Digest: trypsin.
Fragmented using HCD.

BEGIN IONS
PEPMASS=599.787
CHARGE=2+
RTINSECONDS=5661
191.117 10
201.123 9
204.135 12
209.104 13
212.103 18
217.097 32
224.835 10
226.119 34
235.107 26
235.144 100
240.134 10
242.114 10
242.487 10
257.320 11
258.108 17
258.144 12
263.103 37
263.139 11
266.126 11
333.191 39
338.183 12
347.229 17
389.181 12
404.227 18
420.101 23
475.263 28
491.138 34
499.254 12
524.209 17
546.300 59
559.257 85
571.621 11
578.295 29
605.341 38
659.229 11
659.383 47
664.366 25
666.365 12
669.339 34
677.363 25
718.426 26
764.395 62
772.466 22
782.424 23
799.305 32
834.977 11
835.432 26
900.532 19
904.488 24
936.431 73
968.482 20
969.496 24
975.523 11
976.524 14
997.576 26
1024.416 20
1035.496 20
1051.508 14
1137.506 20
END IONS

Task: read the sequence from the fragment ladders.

A neutral mass of 1197.559 Da follows from the precursor at m/z 599.787 with charge 2+.

y series (read from the C-terminus; start 19.018, water plus a proton):
y2 333.191: +314.173 = possibly K + W
y3 404.227: +71.036 = A
y5 578.295: +174.068 = maybe S + S
y6 677.363: +99.068 = V
y7 764.395: +87.032 = S
y8 835.432: +71.037 = A
y10 1051.508: +216.076 = possibly C + L/I, or D + T, or E + S
End of the y ladder to MH+: 147.06 = F

These singly charged ions give only part of the sequence: F(216.076 Da)ASV(174.068 Da)A(314.173 Da).

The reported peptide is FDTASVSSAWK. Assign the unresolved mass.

Gap 216.076 -> DT (216.075)
Gap 174.068 -> SS (174.064)
Gap 314.173 -> WK (314.174)
Total: 1197.567 Da calculated, 1197.559 Da from the precursor.

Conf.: fairly confident
Annotated peaks: a2 235.107; b2 263.103; y2 333.191; y3 404.227; y5 578.295; y6 677.363; y7 764.395; y8 835.432; y10 1051.508
Likely interfering peptide: HAGEEM[Oxidation]QPGALLAAAGTR/3 at m/z 599.30, with b2 209.104; b3 266.126; y5 475.263; b5 524.209; y6 546.300; y7 659.383; y8 772.466; b7 799.305; y10 900.532; y11 997.576; b10 1024.416; b11 1137.506